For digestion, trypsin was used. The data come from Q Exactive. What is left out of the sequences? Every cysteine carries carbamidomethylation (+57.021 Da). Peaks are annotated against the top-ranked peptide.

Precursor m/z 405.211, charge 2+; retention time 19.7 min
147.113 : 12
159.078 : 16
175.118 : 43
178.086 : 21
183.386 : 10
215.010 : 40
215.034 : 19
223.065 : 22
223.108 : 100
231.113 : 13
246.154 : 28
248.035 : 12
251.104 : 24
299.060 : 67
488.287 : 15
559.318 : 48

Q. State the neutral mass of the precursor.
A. Neutral mass = 2 × (m/z − 1.00728) = 808.407 Da.

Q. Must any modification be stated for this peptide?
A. None.

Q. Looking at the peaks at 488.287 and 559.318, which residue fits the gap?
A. They sit 71.031 apart, and that matches alanine (A) (residue mass 71.037).

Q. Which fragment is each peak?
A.
  175.118 y1 +R
  246.154 y2 +A
  488.287 y4 +IE
  559.318 y5 +A
  251.104 b2 +SY
  223.108 a2

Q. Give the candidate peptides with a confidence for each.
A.
1) SYAIEAR (secure, 98%)

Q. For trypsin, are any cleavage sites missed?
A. No missed cleavages.

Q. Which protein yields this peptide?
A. Arylsulfatase (atsB, A0AB73YJS6), residues 801 to 807; the same sequence is also encoded elsewhere (other genes: 7).

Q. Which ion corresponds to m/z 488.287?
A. At m/z 488.287 the ion is y4, which denotes the last 4 residues (IEAR), charge 1+.